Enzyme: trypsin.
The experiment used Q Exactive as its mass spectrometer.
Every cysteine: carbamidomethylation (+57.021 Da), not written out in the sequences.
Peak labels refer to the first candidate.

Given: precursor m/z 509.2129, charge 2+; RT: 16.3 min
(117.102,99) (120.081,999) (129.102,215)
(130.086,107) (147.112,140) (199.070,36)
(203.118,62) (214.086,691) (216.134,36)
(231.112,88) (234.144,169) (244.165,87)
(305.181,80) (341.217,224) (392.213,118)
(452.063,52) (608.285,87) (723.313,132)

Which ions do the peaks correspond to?
120.081 = imm(F), 129.102 = y1-H2O, 130.086 = y1-NH3, 147.112 = y1, 216.134 = y2-H2O, 231.112 = b2-CH4SO, 234.144 = y2, 305.181 = y3, 392.213 = y4, 608.285 = y6, 723.313 = y7

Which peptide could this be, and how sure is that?
FM[Oxidation]DSESASK
Match probability: 99%
Alternatives: none

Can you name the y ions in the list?
y1, y2, y3, y4, y6 and y7.

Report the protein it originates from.
IQ motif containing GTPase activating protein 2 (IQGAP2, F6V6L8), residues 504 to 512.

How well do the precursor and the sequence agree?
A theoretical m/z of 509.2133 puts the error at -0.8 ppm.